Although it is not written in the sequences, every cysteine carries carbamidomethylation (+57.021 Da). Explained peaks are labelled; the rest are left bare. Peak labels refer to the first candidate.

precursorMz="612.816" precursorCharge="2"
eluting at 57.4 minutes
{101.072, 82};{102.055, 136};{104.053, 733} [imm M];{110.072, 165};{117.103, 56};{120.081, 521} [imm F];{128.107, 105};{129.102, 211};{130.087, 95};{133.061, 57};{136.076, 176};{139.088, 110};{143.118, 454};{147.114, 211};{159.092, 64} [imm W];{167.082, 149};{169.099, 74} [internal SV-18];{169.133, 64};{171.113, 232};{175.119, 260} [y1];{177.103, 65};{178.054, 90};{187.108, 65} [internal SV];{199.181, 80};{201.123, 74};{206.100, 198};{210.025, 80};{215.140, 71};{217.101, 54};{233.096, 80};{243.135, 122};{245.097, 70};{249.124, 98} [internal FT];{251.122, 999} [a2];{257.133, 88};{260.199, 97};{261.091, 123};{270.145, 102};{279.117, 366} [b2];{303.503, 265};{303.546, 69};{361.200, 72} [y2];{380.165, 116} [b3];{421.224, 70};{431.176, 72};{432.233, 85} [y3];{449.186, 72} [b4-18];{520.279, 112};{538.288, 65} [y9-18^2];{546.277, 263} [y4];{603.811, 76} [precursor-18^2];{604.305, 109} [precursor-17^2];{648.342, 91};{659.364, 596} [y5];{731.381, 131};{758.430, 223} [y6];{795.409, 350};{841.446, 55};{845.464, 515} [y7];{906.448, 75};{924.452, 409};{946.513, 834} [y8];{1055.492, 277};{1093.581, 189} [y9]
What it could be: {"MFTSVLNAWR": 0.99}
Molecular formula: C56H85N15O14S
Matched intensity: 53%
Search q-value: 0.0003
Source protein: Phosphoribosylformylglycinamidine synthase subunit PurQ (purQ, A0ABT6TN01)
Residues the ladder does not order: none
Likely also present: GLMEFQEMLK [z=2] - 147.114 (y1), 171.113 (b2), 260.199 (y2), 520.279 (y4), 648.342 (y5), 795.409 (y6), 924.452 (y7), 1055.492 (y8)

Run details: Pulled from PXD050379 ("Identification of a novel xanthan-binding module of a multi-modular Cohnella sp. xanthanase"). The sample derives from Cohnella sp. Enzyme: trypsin. Instrument: Q Exactive HF (fragmentation by HCD).